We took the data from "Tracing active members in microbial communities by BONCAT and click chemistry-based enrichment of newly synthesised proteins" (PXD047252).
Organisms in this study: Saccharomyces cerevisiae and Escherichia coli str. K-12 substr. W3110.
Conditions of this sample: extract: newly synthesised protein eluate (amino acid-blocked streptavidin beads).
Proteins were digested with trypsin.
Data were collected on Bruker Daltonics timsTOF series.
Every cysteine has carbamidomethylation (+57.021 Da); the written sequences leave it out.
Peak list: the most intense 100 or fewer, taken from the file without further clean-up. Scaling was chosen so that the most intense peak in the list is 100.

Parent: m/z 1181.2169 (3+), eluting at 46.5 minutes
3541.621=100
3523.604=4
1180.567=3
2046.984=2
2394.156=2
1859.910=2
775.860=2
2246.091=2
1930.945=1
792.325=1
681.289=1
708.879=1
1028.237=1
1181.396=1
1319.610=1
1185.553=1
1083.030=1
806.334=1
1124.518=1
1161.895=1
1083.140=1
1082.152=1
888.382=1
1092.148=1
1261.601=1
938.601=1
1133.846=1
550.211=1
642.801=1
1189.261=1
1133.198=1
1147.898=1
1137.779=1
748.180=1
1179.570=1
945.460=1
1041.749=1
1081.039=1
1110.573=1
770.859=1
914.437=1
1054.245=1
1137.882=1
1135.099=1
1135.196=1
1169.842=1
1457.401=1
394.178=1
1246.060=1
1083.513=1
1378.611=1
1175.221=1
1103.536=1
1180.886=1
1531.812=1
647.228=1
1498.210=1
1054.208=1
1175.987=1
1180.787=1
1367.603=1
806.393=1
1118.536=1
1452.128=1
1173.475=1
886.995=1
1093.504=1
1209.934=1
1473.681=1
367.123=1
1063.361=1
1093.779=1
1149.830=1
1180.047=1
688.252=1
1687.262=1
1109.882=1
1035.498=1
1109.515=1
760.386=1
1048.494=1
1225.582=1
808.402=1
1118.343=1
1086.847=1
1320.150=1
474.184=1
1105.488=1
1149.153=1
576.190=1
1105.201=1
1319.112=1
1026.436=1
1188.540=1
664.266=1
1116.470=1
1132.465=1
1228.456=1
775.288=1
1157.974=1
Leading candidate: AADYENQLDEFSLDAPIVAHENYQWANYVR, probability 0.60
Annotation: 550.211 = b5+; 647.228 = b6-NH3+; 775.288 = b7-NH3+; 775.860 = y12++; 808.402 = y6+; 888.382 = b8-NH3+; 1133.846 = y28+++; 1175.221 = parent-H2O+++; 1261.601 = y21++; 1319.112 = y22++; 1319.610 = y22++ iso1; 1367.603 = b24++; 1452.128 = b25-NH3++; 1859.910 = y15+; 1930.945 = y16+; 2246.091 = y19+; 3541.621 = parent+